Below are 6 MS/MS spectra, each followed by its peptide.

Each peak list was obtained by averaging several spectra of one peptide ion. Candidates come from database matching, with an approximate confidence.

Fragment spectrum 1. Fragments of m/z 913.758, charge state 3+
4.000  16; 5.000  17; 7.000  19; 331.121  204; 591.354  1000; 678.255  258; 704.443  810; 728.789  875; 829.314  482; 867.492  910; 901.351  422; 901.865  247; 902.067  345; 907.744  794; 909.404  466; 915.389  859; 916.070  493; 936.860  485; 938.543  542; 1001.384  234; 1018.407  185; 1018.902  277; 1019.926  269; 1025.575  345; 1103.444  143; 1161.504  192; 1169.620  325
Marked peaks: 591.354 y5; 704.443 y6; 867.492 y7; 938.543 y8; 1025.575 y9; 1169.620 y11; 1161.504 y23 2+; 331.121 b4; 678.255 b15 2+; 728.789 b16 2+; 829.314 b18 2+; 901.351 b20 2+; 936.860 b21 2+; 1018.407 b22 2+; 1103.444 b24 2+; 907.744 precursor-H2O 3+; 901.865 b20 2+ 13C; 1018.902 b22 2+ 13C
Peptide: GEGSSGQDVDHSAGATNSGSAYLGLFVR, very likely
Intensity explained: 76%

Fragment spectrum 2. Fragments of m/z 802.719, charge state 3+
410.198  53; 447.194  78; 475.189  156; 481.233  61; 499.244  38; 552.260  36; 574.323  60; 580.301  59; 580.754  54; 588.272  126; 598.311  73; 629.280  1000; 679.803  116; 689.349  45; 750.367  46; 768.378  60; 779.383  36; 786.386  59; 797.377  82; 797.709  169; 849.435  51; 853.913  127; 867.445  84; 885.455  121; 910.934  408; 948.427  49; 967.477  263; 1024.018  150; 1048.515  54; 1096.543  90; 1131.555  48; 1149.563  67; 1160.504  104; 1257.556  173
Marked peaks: 574.323 y6; 689.349 y7; 948.427 y10; 1160.504 y12; 580.754 y12 2+; 1257.556 y13; 629.280 y13 2+; 679.803 y14 2+; 499.244 b5; 598.311 b6; 786.386 b8; 885.455 b9; 1048.515 b10; 1149.563 b11; 410.198 b4-H2O; 481.233 b5-H2O; 580.301 b6-H2O; 768.378 b8-H2O; 867.445 b9-H2O; 1131.555 b11-H2O
Peptide: EQLGAVSTVYTPPDSGDDGITAGR, very likely
Intensity explained: 57%

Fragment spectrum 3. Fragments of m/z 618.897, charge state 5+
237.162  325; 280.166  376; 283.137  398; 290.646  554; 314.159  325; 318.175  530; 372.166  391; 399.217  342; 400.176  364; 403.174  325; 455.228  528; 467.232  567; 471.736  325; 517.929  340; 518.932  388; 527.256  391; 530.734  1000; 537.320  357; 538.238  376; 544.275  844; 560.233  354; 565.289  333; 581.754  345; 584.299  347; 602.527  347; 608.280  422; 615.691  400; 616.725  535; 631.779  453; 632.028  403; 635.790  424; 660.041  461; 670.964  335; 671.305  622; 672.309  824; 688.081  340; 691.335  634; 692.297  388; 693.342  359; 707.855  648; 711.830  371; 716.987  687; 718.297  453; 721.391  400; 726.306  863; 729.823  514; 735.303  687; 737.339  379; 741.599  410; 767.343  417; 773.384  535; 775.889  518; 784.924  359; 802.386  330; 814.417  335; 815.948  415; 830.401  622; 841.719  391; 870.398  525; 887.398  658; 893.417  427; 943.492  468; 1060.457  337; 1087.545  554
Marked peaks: 318.175 y4; 455.228 y5; 830.401 y8; 943.492 y9; 775.889 y14 2+; 691.335 b6; 467.232 b8 2+; 735.303 b13 2+; 670.964 b18 3+; 841.719 b22 3+; 802.386 y15-H2O 2+; 538.238 b9-H2O 2+; 581.754 b10-H2O 2+; 726.306 b13-H2O 2+; 372.166 AHY internal; 671.305 b18 3+ 13C
Peptide: GRPGWHIEC[Carbamidomethyl]SAMSAHYLGHLFDIHGGGK, very likely
Intensity explained: 28%

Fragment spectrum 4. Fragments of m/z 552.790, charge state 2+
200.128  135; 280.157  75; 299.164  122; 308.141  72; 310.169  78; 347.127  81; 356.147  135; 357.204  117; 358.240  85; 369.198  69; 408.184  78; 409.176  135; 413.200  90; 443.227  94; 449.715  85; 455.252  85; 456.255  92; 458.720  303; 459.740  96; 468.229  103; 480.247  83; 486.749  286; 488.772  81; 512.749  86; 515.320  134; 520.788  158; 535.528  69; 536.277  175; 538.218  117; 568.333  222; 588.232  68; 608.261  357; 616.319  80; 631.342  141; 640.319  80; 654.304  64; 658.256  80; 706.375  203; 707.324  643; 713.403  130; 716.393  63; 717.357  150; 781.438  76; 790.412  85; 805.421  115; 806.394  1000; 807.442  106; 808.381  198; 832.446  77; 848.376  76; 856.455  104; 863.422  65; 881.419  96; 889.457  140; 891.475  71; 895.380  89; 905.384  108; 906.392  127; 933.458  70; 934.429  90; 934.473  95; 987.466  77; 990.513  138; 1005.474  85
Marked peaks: 408.184 y3; 608.261 y5; 707.324 y6; 806.394 y7; 299.164 b3; 568.333 b6; 458.720 y8-H2O 2+
Peptide: GLQVVAETC[Carbamidomethyl]K, near certain
Intensity explained: 31%

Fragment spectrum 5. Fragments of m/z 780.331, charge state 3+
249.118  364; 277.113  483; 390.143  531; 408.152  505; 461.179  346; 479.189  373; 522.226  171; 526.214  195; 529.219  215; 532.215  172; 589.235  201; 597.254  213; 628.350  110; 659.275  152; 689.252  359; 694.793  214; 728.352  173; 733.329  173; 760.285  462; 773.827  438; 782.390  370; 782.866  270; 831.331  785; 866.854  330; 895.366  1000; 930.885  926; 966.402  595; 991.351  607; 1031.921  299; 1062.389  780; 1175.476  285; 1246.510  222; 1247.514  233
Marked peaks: 529.219 y4; 689.252 y5; 760.285 y6; 831.331 y7; 991.351 y8; 1062.389 y9; 1175.476 y10; 1246.510 y11; 659.275 y12 2+; 694.793 y13 2+; 773.827 y15 2+; 866.854 y17 2+; 895.366 y18 2+; 930.885 y19 2+; 966.402 y20 2+; 1031.921 y21 2+; 277.113 b2; 408.152 b3; 479.189 b4; 390.143 b3-H2O; 461.179 b4-H2O; 532.215 b5-H2O; 589.235 b6-H2O; 249.118 a2; 1247.514 y11 13C
Peptide: EFMAAGADGTAAALAC[Carbamidomethyl]AAC[Carbamidomethyl]GC[Carbamidomethyl]HR, near certain
Intensity explained: 87%

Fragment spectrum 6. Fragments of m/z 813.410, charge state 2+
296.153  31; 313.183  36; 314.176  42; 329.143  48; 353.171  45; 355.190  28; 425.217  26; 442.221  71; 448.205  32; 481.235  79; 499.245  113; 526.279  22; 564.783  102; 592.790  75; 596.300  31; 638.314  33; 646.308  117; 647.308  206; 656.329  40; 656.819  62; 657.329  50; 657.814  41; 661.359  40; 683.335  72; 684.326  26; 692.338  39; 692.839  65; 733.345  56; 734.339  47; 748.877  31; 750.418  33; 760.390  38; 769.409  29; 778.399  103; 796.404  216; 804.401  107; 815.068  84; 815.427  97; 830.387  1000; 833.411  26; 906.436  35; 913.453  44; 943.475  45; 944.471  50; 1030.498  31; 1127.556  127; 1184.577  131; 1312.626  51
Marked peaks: 448.205 y4; 646.308 y6; 733.345 y7; 830.387 y8; 943.475 y9; 1030.498 y10; 1127.556 y11; 1184.577 y12; 592.790 y12 2+; 1312.626 y14; 656.819 y14 2+; 692.338 y15 2+; 748.877 y16 2+; 442.221 b5; 499.245 b6; 596.300 b7; 683.335 b8; 796.404 b9; 296.153 b3-H2O; 353.171 b4-H2O; 481.235 b6-H2O; 778.399 b9-H2O; 804.401 precursor-H2O 2+; 313.183 LAGA internal; 355.190 GPSL internal; 657.329 y14 2+ 13C; 692.839 y15 2+ 13C; 734.339 y7 13C; 944.471 y9 13C
Peptide: ELAGAGPSLPSPTSDAR, near certain
Intensity explained: 74%

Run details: The sample material stems from Zea mays. The experiment used CID for fragmentation.